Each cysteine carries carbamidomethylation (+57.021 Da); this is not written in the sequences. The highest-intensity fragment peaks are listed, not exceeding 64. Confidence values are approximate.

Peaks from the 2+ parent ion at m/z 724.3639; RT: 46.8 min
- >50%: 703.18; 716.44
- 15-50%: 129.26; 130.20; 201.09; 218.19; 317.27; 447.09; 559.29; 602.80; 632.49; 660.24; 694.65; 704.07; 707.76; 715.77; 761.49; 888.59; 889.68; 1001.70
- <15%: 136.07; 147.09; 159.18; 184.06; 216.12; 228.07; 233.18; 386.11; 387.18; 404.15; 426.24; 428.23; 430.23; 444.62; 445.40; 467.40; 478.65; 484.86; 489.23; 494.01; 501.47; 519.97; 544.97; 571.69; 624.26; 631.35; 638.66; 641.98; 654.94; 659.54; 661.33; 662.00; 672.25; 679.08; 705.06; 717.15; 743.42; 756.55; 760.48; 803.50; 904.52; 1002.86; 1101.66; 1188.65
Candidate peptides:
1) (carb)-SNSDLKEWQVAK [90%]
Mods: carbamylation on the N-terminus; Chemical formula: C62H98N18O22; Share of listed intensity explained: 24%; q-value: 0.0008
Assigned peaks: 129.26 is y1-H2O; 218.19 is y2; 447.09 is b4; 888.59 is y7; 317.27 is y3; 1001.70 is y8; 760.48 is y6; 147.09 is y1; 1002.86 is y8 isotope; 659.54 is y11++; 501.47 is y8++; 631.35 is y5; 159.18 is immonium W; 430.23 is b4-NH3; 228.07 is b2-NH3; 743.42 is y6-NH3

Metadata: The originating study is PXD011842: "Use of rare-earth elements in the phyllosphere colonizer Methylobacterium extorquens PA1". This sample is of Methylorubrum extorquens PA1 origin. The sample: strain: PA1; material: bacterial cells. Proteolysis: trypsin. The spectra come from Orbitrap Fusion, and fragmentation was by HCD. Fragment tolerance: 0.5 m/z.